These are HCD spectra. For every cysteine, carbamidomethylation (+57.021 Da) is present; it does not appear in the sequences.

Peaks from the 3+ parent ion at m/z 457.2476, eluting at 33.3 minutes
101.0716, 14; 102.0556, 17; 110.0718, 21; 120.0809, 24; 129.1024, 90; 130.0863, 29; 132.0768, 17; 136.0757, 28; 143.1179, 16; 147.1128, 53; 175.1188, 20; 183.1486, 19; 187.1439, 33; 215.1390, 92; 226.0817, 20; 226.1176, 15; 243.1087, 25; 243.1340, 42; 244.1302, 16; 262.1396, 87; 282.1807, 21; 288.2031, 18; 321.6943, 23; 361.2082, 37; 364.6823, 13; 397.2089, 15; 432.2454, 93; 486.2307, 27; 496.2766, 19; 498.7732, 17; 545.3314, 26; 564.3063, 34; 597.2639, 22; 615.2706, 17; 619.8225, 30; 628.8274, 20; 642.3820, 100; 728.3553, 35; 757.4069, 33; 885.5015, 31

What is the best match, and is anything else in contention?
LENQKDPLAVDK (near certain, 99%)

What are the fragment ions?
| m/z | ion |
|---|---|
| 101.0716 | imm. Q |
| 102.0556 | imm. E |
| 129.1024 | y1-H2O |
| 130.0863 | y1-NH3 |
| 147.1128 | y1 |
| 215.1390 | a2 |
| 243.1087 | internal NQ |
| 243.1340 | b2 |
| 244.1302 | y2-H2O |
| 262.1396 | y2 |
| 282.1807 | internal PLA |
| 321.6943 | y6^2 |
| 361.2082 | y3 |
| 364.6823 | b6^2 |
| 397.2089 | internal DPLA |
| 432.2454 | y4 |
| 486.2307 | internal NQKD |
| 496.2766 | internal PLAVD |
| 498.7732 | y9-NH3^2 |
| 545.3314 | y5 |
| 564.3063 | y10^2 |
| 619.8225 | y11-H2O^2 |
| 628.8274 | y11^2 |
| 642.3820 | y6 |
| 728.3553 | b6 |
| 757.4069 | y7 |
| 885.5015 | y8 |

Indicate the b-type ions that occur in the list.
b2 and b6.

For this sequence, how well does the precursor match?
We calculate m/z 457.2489, so the error is -2.9 ppm.

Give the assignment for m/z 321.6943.
The signal at m/z 321.6943 is annotated y6^2: the last 6 residues (PLAVDK), charge 2+.